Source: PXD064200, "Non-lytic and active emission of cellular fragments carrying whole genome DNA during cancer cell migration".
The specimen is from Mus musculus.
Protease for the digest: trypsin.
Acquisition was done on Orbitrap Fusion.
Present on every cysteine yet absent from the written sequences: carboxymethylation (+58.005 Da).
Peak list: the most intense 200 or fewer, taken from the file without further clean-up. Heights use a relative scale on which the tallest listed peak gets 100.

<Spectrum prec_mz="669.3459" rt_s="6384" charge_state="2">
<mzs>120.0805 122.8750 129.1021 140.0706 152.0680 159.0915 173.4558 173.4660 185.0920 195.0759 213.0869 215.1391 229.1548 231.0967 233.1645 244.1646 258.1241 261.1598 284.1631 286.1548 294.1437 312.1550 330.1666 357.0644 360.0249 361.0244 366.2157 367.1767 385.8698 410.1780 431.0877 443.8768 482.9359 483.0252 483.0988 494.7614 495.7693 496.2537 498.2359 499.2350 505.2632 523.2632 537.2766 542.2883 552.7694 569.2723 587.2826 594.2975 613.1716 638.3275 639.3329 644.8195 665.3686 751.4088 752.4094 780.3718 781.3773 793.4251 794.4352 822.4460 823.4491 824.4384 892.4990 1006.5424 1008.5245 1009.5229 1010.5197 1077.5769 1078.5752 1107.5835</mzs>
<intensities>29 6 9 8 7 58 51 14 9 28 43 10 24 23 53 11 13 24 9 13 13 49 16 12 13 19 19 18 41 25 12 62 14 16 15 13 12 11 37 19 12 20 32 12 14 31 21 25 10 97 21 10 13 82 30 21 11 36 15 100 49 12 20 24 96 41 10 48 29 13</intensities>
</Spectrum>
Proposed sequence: ETVWAITGNHPL (secure)
Modifications: none | Molecular formula: C61H92N16O18 | Calculated monoisotopic mass: 1336.6776 Da | Mass error: -0.2 ppm | Matched intensity: 54% | Cleavages seen: 8 of 11 | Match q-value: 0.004 | Observed mass: 1336.677 Da
Fragment assignments: {"822.45": "y8+", "638.33": "y6+", "1008.52": "y9+", "751.41": "y7+", "159.09": "imm W", "823.45": "y8+ 13C", "312.16": "b3-H2O+", "213.09": "b2-H2O+", "1009.52": "y9+ 13C", "498.24": "b4-H2O+", "537.28": "y5+", "569.27": "b5-H2O+", "752.41": "y7+ 13C", "410.18": "int. TGNH", "229.15": "y2+", "231.10": "b2+", "639.33": "y6+ 13C", "587.28": "b5+", "499.24": "b4-H2O+ 13C", "366.22": "y3+", "330.17": "b3+", "286.15": "int. VW", "1107.58": "y10+", "258.12": "int. WA", "496.25": "y9-NH3++", "1010.52": "y9+ 13C2", "215.14": "int. IT"}